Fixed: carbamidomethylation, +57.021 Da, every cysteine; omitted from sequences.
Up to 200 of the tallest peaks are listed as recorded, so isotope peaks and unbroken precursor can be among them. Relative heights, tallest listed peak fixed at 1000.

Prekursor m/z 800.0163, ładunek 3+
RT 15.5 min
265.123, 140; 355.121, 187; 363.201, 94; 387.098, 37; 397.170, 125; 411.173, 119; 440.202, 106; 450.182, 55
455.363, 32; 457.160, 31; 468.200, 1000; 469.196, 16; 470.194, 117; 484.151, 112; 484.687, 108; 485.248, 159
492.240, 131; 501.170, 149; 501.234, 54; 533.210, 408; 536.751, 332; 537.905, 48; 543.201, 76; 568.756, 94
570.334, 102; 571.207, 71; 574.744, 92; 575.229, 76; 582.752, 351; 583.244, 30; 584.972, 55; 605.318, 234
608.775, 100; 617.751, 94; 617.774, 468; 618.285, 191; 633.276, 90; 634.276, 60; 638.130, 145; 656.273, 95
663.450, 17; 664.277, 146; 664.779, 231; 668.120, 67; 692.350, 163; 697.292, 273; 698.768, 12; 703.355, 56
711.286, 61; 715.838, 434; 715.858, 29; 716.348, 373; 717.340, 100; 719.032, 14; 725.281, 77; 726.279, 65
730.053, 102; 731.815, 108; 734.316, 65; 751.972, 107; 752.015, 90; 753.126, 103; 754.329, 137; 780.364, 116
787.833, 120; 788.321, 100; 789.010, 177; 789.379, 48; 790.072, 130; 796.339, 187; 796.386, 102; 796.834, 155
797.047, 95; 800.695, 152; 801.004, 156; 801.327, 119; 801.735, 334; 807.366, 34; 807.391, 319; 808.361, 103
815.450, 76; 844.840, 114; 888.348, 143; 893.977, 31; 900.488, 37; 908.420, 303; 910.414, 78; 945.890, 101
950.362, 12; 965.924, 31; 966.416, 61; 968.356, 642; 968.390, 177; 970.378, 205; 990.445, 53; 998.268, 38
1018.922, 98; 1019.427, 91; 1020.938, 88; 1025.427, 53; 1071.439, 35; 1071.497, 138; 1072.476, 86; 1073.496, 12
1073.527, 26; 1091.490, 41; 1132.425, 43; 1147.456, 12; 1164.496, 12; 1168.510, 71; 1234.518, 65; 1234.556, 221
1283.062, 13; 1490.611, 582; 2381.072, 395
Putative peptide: HCGIPCNEPVYYTDSLESTR - 0.99
Modifications: only the fixed ones
Bond coverage: 15 of 19
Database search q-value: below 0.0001
From protein: DNA ligase (ligA, B2UL69)
Residues: 293-312
Observed mass: 2397.027 Da
Fragment matches:
mz,ion
468.200,b_4
968.356,b_8
1490.611,b_12
617.774,y_10^2
715.838,y_12^2
533.210,b_9^2
582.752,b_10^2
807.391,y_7
908.420,y_8
697.292,a_6
605.318,y_5
664.779,b_11^2 M+1
1234.556,y_10
355.121,b_3
796.339,b_13^2
692.350,y_6
796.834,b_13^2 M+1
501.170,internal-PCNE
664.277,b_11^2
888.348,b_15-H2O^2
1071.497,y_9
754.329,y_19^3
492.240,y_4
787.833,b_13-NH3^2
780.364,y_13^2
844.840,b_14-H2O^2
484.687,b_8^2
440.202,a_4
608.775,y_10-H2O^2
363.201,y_3
725.281,b_6
726.279,b_6 M+1
450.182,b_4-H2O
789.379,y_7-H2O
965.924,y_16^2
950.362,b_8-H2O
1147.456,b_10-NH3
1164.496,b_10

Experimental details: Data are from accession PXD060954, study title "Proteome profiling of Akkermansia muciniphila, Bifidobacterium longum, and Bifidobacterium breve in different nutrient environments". organism=Akkermansia muciniphila ATCC BAA-835. Sample conditions: strain: ATCC BAA-835; treatment: monoculture; medium: BHI base medium; material: cell pellet; time: 24 h. Digestion: trypsin. Spectrometer: timsTOF Pro.